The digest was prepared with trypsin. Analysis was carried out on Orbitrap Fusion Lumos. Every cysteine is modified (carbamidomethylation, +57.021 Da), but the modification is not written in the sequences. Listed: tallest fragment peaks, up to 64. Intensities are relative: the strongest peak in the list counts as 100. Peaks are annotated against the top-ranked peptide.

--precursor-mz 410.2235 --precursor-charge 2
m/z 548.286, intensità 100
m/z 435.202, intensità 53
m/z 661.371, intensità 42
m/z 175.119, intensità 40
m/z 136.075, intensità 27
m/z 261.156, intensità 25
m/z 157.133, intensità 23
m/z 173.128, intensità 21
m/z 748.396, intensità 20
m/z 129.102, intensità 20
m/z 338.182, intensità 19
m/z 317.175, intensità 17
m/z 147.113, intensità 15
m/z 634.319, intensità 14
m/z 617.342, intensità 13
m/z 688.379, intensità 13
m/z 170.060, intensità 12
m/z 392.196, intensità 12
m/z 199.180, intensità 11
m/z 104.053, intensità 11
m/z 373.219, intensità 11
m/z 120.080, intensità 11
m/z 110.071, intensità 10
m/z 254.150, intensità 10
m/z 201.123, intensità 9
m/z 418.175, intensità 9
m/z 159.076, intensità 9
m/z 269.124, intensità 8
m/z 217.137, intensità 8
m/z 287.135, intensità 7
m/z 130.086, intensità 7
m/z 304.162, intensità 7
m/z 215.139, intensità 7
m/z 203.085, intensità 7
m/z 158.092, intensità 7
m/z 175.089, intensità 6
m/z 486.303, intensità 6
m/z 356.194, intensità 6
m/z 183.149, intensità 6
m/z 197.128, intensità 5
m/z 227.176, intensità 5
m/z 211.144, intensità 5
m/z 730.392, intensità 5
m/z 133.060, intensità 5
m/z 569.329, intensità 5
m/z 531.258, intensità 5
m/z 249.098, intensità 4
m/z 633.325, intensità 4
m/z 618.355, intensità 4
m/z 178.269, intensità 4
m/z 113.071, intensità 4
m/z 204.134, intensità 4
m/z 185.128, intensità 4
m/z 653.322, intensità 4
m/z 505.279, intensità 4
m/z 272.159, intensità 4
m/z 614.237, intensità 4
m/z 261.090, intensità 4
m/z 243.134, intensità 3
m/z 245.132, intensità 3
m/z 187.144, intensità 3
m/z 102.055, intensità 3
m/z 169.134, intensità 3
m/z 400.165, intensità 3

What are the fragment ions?
* 175.119 = y1 +R
* 304.162 = y2 +E
* 435.202 = y3 +M
* 548.286 = y4 +L
* 661.371 = y5 +L
* 748.396 = y6 +S
* 159.076 = b2 +AS
* 272.159 = b3 +L
* 158.092 = y1-17
* 287.135 = y2-17
* 418.175 = y3-17
* 531.258 = y4-17
* 730.392 = y6-18
* 254.150 = b3-18
* 173.128 = int(SL-28)
* 199.180 = int(LL-28)
* 201.123 = int(SL)
* 217.137 = int(LM-28)
* 227.176 = int(LL)
* 245.132 = int(LM)
* 261.090 = int(ME)
* 102.055 = immonium E
* 104.053 = immonium M

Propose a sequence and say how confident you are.
  ASLLMER - confident, 99%

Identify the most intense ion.
m/z: 548.286 | Ion: y4 | Description: the last 4 residues (LMER), charge 1+

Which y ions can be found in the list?
y1, y2, y3, y4, y5 and y6.